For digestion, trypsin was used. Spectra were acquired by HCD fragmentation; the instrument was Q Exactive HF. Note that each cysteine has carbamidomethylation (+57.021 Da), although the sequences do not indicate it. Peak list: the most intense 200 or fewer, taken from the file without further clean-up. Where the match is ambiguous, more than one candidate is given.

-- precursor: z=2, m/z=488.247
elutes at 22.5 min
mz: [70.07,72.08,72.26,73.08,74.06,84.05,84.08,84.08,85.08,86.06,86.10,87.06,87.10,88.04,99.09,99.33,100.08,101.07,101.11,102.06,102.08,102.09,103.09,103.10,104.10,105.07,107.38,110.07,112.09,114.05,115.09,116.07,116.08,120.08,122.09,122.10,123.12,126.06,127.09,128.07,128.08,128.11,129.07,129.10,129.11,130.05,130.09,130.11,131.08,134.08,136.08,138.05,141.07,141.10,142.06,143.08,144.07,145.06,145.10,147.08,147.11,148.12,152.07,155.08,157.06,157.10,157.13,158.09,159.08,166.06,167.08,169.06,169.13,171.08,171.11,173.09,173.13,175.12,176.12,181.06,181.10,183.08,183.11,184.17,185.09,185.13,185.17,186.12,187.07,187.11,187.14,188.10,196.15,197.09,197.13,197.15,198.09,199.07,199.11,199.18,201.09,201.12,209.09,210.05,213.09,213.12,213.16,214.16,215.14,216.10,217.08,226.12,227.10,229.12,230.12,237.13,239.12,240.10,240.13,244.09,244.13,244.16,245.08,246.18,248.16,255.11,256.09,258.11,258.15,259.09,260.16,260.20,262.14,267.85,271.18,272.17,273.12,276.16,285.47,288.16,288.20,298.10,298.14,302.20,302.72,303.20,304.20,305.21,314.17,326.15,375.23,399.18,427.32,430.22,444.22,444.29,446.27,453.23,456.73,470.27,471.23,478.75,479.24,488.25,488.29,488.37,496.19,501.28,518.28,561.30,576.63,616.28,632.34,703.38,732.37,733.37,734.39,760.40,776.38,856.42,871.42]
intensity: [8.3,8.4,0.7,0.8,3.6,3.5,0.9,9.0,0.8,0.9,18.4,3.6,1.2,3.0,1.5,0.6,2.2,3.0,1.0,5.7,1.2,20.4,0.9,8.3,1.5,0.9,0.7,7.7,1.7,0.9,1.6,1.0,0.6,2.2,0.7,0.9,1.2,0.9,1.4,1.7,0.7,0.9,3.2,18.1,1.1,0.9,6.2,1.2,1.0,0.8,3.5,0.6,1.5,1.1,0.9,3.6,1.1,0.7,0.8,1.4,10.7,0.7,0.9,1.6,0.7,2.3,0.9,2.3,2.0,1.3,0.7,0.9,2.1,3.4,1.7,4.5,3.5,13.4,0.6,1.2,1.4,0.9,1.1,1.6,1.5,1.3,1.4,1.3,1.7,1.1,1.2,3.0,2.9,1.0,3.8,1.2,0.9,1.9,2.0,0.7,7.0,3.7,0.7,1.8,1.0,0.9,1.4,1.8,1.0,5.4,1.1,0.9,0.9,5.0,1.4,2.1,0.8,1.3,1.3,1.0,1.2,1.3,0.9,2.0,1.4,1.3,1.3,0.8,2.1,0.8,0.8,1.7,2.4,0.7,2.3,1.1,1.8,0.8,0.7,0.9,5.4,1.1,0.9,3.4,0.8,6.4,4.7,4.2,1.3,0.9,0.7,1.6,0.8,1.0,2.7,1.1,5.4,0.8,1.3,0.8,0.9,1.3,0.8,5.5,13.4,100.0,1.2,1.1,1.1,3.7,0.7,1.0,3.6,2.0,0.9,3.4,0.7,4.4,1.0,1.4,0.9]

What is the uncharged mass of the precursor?
974.479 Da; that is (m/z − 1.00728) times 2.

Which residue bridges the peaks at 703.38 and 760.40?
Difference 57.02, in line with glycine (G) (residue mass 57.02).

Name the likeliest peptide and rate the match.
NTGAAN(deam)ASLR, 99%

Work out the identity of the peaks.
175.12 is y1, 288.20 is y2, 446.27 is y4, 561.30 is y5, 632.34 is y6, 703.38 is y7, 760.40 is y8, 216.10 is b2, 273.12 is b3, 158.09 is y1-NH3, 271.18 is y2-NH3, 198.09 is b2-H2O, 199.07 is b2-NH3, 255.11 is b3-H2O, 256.09 is b3-NH3, 326.15 is b4-H2O, 87.06 is a1, 188.10 is a2, 479.24 is p-H2O^2, 488.25 is p^2, 230.12 is int(TGA), 74.06 is immonium T, 86.10 is immonium L/I, 112.09 is immonium R-NH3, 129.11 is immonium R, 87.10 is immonium L/I M+1, 176.12 is y1 M+1

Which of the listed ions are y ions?
y1, y2, y4, y5, y6, y7 and y8.

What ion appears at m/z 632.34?
The peak at m/z 632.34 belongs to y6, i.e. the last 6 residues (ANASLR), charge 1+.

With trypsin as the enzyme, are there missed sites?
No missed sites.

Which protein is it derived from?
Phosphoenolpyruvate carboxykinase [GTP] (pck-2, O02286, Caenorhabditis elegans), residues 13 to 22.